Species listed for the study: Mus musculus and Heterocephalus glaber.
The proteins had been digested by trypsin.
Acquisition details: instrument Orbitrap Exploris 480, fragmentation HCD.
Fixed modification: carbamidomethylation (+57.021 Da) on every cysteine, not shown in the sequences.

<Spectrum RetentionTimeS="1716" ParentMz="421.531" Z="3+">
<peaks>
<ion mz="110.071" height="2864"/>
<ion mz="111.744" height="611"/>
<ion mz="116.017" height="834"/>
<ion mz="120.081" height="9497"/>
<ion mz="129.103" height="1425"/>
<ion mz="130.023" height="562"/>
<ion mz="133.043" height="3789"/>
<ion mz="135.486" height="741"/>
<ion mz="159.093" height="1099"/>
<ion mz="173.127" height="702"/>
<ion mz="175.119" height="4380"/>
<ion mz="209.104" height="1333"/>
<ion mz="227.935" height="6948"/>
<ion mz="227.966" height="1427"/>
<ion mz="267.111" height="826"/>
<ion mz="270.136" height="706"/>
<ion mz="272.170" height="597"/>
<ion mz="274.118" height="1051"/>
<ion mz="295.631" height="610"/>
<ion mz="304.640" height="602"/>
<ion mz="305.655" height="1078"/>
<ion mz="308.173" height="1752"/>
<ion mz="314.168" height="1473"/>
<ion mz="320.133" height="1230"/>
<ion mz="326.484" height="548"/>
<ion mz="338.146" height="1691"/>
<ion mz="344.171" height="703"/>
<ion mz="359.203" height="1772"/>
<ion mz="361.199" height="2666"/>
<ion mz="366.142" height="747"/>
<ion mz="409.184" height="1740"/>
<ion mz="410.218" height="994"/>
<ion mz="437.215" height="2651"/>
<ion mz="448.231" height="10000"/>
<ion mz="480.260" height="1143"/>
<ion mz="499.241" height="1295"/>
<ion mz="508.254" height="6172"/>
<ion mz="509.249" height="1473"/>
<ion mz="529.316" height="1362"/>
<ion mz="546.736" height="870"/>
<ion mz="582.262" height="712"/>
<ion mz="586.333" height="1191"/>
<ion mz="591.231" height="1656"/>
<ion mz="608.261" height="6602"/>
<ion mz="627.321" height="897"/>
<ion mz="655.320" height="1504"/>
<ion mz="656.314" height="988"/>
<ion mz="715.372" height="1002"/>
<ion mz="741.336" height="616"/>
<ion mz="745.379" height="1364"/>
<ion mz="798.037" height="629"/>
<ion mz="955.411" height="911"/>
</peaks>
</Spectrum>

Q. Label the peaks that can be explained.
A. y1+ = 175.119; y2+ = 361.199; y3+ = 448.231; y4+ = 608.261; y7+ = 955.411; y8++ = 546.736; y9++ = 582.262; b3+ = 308.173; b4+ = 437.215; b5+ = 508.254; b6+ = 655.320; y2-NH3+ = 344.171; y4-NH3+ = 591.231; y4-H2O++ = 295.631; a5+ = 480.260; int. AH = 209.104; int. HE = 267.111; int. SW = 274.118; int. AHE = 338.146; int. AHEA = 409.184; imm H = 110.071; imm F = 120.081; imm C(cam) = 133.043; imm W = 159.093

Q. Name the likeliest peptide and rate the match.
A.
- VAHEAFCSWR (confidence 99%)

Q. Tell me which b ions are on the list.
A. b3, b4, b5 and b6.